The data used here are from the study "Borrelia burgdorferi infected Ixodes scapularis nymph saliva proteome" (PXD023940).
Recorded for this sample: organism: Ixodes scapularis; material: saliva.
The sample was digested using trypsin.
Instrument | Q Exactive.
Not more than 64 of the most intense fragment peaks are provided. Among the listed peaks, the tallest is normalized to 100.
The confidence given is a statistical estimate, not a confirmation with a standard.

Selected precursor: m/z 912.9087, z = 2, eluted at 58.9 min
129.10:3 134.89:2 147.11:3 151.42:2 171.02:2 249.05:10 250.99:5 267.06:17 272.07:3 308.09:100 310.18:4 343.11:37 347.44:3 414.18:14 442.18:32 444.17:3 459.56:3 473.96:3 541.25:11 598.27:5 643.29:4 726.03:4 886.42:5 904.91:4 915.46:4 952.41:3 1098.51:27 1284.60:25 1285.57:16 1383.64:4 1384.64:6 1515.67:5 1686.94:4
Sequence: (-17.03)-QC(+57.02)AVVGEPDRPC(+57.02)YYK, 99%
PTMs: cyclisation to pyroglutamate on the N-terminus, carbamidomethylation on C2 and carbamidomethylation on C12 | Elemental formula: C79H117N21O25S2 | Share of listed intensity explained: 41% | Backbone bonds with an ion: 9 of 14 | Observed mass: 1823.803 Da
Fragment assignments: y1-H2O at 129.10, y1 at 147.11, b2 at 272.07, y2 at 310.18, b3 at 343.11, a4 at 414.18, b4 at 442.18, b5 at 541.25, b6 at 598.27, y6 at 886.42, y8 at 1098.51, y11 at 1383.64, y11+i at 1384.64